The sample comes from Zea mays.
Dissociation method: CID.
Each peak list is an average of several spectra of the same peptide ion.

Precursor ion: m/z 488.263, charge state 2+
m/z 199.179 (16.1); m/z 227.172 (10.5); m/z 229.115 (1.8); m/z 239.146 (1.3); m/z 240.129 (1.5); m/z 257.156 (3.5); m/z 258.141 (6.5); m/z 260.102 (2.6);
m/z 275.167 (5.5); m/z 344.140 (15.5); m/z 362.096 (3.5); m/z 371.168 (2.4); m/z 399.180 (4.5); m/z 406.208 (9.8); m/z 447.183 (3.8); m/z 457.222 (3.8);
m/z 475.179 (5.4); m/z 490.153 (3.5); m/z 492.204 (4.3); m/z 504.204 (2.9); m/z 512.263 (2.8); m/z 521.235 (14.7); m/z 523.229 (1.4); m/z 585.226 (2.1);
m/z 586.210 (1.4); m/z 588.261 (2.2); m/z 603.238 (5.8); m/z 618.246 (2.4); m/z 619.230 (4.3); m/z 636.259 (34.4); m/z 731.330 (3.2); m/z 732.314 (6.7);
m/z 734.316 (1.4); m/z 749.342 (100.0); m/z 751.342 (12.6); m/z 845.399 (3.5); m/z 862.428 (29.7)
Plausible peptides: {"LLLDDMQK": "99%"}
Molecular formula: C42H74N10O14S
Calculated mass: 974.5107 Da
Fragment ions: y2 = 275.167, y3 = 406.208, y4 = 521.235, y5 = 636.259, y6 = 749.342, y7 = 862.428, b2 = 227.172, y2-H2O = 257.156, y2-NH3 = 258.141, y4-NH3 = 504.204, y5-H2O = 618.246, y5-NH3 = 619.230, y6-H2O = 731.330, y6-NH3 = 732.314, y7-NH3 = 845.399, a2 = 199.179, internal LD = 229.115, internal MQ = 260.102, internal LDD = 344.140, internal DDM = 362.096, internal LLDD = 457.222, internal LDDM = 475.179, internal DDMQ = 490.153